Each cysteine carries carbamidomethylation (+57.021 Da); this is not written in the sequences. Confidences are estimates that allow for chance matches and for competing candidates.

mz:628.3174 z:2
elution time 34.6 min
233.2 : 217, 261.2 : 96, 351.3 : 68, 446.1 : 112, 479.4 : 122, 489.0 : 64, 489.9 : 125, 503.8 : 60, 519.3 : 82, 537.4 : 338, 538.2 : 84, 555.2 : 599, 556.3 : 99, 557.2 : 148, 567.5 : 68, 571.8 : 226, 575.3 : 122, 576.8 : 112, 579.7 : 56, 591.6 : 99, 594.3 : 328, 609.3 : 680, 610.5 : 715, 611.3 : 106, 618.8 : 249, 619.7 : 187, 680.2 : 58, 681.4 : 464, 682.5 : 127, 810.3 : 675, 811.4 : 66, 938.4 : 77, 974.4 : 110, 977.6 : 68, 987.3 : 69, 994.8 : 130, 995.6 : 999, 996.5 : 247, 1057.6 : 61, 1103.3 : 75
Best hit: LFGQESGPSAEK(+6)
Estimated confidence: 99%
PTMs: a heavy SILAC label on K12
Share of listed intensity explained: 56%
Bonds covered: 9 of 11
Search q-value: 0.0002
Taxon: Mus musculus
Marked peaks: 233.2 a2, 261.2 b2, 446.1 b4, 519.3 y5-H2O, 537.4 y5, 538.2 y5 isotope, 557.2 b5-H2O, 571.8 y11 2+, 575.3 b5, 594.3 y6, 681.4 y7, 682.5 y7 isotope, 810.3 y8, 811.4 y8 isotope, 938.4 y9, 974.4 b10, 977.6 y10-H2O, 995.6 y10, 996.5 y10 isotope, 1103.3 b11

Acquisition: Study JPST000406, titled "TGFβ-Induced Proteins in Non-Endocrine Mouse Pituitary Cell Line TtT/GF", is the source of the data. The sample analysed here came from Mus musculus. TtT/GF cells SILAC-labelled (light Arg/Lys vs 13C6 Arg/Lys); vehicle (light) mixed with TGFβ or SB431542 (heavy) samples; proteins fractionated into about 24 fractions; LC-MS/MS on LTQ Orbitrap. Conditions of this sample: strain: TtT/GF; material: cultured cells; silac mix: vehicle (light) and SB431542 TGFβ receptor I inhibitor (heavy); fraction: fraction 4. Enzymatic digestion was performed using trypsin. Mass spectrometer: LTQ Orbitrap. MS2 resolution: low (0.5 m/z tolerance).